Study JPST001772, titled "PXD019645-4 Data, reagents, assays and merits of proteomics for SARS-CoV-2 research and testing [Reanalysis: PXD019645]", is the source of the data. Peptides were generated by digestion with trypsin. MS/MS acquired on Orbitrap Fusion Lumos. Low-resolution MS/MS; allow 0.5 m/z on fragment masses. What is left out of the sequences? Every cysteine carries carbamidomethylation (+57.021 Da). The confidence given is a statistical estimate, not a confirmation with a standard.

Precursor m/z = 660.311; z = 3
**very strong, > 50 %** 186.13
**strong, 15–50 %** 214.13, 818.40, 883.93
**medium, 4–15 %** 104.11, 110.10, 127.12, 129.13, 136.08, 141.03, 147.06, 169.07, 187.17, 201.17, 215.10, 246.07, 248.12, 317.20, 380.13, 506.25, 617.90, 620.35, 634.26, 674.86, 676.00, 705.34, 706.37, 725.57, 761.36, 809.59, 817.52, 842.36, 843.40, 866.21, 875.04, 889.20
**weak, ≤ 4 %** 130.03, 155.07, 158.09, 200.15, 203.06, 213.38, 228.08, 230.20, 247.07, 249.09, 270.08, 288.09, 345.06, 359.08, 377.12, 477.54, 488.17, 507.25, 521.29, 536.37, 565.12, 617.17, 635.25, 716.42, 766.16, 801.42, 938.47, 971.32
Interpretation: NVMNATDYVEHAKEETK - almost certain
Formula: C83H131N23O31S | Share of listed intensity explained: 48% | Bond coverage: 12 of 16
Peak labels: 104.11 [immonium M]; 110.10 [immonium H]; 136.08 [immonium Y]; 147.06 [y1]; 186.13 [a2]; 214.13 [b2]; 248.12 [y2]; 317.20 [a3]; 345.06 [b3]; 377.12 [y3]; 488.17 [y4-H2O]; 506.25 [y4]; 507.25 [y4 iso1]; 634.26 [y5]; 635.25 [y5 iso1]; 674.86 [y11^2]; 705.34 [y6]; 706.37 [y6 iso1]; 725.57 [y12^2]; 761.36 [y13^2]; 842.36 [y7]